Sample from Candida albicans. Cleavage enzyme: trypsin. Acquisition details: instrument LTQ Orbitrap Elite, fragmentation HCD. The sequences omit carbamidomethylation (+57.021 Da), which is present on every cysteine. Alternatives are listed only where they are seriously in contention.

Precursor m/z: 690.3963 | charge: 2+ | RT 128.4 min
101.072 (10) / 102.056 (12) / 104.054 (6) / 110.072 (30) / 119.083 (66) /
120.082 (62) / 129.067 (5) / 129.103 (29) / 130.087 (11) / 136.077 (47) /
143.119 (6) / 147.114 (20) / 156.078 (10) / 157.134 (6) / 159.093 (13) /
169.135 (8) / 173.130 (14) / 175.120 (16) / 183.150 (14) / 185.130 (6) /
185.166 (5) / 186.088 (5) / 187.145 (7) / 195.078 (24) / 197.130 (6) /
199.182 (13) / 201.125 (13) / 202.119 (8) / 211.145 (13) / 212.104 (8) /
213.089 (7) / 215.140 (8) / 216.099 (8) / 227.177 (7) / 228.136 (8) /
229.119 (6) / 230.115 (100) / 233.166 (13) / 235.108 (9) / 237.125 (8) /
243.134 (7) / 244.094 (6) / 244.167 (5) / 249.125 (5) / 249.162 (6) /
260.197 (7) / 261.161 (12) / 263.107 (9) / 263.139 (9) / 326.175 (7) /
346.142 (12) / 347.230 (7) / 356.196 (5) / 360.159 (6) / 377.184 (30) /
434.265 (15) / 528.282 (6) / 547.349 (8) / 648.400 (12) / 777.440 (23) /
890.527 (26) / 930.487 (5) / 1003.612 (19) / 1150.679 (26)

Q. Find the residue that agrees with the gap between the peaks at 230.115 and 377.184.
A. The gap comes to 147.069. The residue that fits is phenylalanine (F), residue mass 147.068.

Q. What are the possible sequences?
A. TQFLIETISSLK
Estimated probability: 99%

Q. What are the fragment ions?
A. y1+ at 147.11; y2+ at 260.20; y3+ at 347.23; y4+ at 434.27; y5+ at 547.35; y6+ at 648.40; y7+ at 777.44; y8+ at 890.53; y9+ at 1003.61; y10+ at 1150.68; b2+ at 230.12; b3+ at 377.18; y1-H2O+ at 129.10; y1-NH3+ at 130.09; b2-H2O+ at 212.10; b2-NH3+ at 213.09; b3-NH3+ at 360.16; a2+ at 202.12; internal IS-CO at 173.13; internal TI-CO at 187.15; internal TI-H2O at 197.13; internal LI-CO at 199.18; internal IS at 201.13; internal TI at 215.14; internal LI at 227.18; internal FL-CO at 233.17; internal IE at 243.13; internal FL at 261.16; Q immonium at 101.07; E immonium at 102.06; F immonium at 120.08